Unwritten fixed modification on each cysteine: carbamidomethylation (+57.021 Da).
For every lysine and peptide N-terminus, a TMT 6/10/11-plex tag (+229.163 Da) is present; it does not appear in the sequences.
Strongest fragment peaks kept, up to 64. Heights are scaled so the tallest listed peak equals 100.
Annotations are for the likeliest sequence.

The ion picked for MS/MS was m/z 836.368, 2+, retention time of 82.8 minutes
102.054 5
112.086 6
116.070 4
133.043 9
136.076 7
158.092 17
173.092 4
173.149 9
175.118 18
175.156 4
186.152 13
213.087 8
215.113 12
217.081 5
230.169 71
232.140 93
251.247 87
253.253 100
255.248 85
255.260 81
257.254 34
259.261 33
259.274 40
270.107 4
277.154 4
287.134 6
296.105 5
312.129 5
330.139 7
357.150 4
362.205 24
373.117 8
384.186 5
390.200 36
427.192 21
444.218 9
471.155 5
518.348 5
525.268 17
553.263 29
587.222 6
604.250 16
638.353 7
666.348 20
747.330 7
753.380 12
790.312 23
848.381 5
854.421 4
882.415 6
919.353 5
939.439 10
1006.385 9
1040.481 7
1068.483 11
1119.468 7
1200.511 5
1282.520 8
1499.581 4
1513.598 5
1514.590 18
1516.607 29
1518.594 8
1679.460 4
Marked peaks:
- 175.118: y1 +R
- 232.140: y2 +G
- 444.218: y4 +PD
- 604.250: y5 +C
- 790.312: y7 +GE
- 919.353: y8 +E
- 1006.385: y9 +S
- 1119.468: y10 +L
- 1282.520: y11 +Y
- 390.200: b1 +C
- 553.263: b2 +Y
- 666.348: b3 +L
- 753.380: b4 +S
- 882.415: b5 +E
- 939.439: b6 +G
- 1068.483: b7 +E
- 158.092: y1-17
- 215.113: y2-17
- 330.139: y3-17
- 427.192: y4-17
- 587.222: y5-17
- 362.205: a1
- 525.268: a2
- 638.353: a3
- 854.421: a5
- 1040.481: a7
- 270.107: int PDG
- 373.117: int CPD
- 102.054: imm. E
- 112.086: imm. R-17
- 133.043: imm. C(cam)
- 136.076: imm. Y
- 230.169: cleaved tag
Best match: CYLSEGECPDGR [0.99]
Modified residues: only the fixed ones
Molecular formula: C65[13C]4H107N18[15N]O25S2
Monoisotopic mass: 1670.7231 Da
Matched intensity: 46%
Bond coverage: 10 of 11
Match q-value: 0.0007
Observed mass: 1670.721 Da
Residues the ladder does not order: P9-D10

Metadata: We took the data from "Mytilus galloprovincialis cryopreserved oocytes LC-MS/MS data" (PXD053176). Organism: Mytilus galloprovincialis. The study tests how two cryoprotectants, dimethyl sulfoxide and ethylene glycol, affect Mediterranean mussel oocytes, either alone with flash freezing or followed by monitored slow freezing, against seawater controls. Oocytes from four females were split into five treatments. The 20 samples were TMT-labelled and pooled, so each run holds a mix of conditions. Experimental condition: material: oocytes; multiplexed conditions: seawater control, DMSO 1.5 M, ethylene glycol 1.5 M, each cryoprotectant with flash freezing or monitored slow freezing; fraction: 1. Enzyme used for proteolysis: trypsin. Instrument | LTQ Orbitrap Elite.